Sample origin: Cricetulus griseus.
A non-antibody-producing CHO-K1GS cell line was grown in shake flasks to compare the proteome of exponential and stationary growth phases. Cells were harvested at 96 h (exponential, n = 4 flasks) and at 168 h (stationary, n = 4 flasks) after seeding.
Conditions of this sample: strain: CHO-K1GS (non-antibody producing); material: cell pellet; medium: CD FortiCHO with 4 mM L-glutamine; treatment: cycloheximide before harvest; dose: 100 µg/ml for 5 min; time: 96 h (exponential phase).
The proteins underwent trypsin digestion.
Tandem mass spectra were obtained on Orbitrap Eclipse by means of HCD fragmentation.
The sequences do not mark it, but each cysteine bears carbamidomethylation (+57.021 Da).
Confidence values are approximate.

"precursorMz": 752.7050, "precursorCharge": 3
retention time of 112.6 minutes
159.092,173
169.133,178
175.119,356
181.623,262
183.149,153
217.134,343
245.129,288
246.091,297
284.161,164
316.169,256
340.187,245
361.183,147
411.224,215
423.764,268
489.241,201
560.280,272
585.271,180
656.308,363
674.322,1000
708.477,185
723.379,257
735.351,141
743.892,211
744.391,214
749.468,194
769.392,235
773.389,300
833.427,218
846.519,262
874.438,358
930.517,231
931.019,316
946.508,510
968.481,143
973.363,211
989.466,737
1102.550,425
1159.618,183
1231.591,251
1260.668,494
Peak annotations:
y_6	674.322
y_9	989.466
y_10	1102.550
b_6	656.308
y_8	874.438
y_1	175.119
y_7	773.389
b_2	246.091
y_5	560.280
y_11	1231.591
int. PLE	340.187
b_7	769.392
int. PLEA	411.224
y_4	489.241
b_5	585.271
y_3	361.183
y_13-H2O++	735.351
Best match: MNPLEAIQQELDTVNAQADR
Probability correct: 99%
PTMs: none
Formula: C93H154N28O35S
Theoretical neutral mass: 2255.0852 Da
Observed mass: 2255.093 Da
Residues the ladder does not order: M1-N2, P3-E5, A18-D19